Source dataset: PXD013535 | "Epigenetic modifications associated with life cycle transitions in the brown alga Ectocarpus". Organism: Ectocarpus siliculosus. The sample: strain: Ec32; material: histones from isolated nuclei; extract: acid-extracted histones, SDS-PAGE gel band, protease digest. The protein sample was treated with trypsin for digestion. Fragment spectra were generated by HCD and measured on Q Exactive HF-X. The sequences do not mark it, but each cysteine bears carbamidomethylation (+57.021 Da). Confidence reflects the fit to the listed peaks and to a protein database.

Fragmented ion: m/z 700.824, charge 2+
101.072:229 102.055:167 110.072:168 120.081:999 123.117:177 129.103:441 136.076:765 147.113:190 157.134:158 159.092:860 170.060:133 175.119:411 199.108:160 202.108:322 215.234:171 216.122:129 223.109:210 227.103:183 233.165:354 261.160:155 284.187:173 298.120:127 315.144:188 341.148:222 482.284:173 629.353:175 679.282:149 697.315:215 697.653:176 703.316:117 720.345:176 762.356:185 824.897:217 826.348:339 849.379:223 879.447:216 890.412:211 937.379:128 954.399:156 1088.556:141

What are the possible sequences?
FLWQFNGDM(ox)AR (firm, 99%)

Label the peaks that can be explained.
y1 175.12
y6 679.28
y7 826.35
y8 954.40
b2 261.16
y7-CH4SO 762.36
y8-CH4SO 890.41
y8-NH3 937.38
a2 233.17
imm. Q 101.07
imm. F 120.08
imm. W 159.09

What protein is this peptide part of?
Uncharacterized protein (Esi_0231_0015, D7FSC2), residues 48 to 58.

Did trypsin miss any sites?
It has none.

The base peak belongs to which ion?
Identity of m/z 120.081: imm. F - the immonium ion of phenylalanine.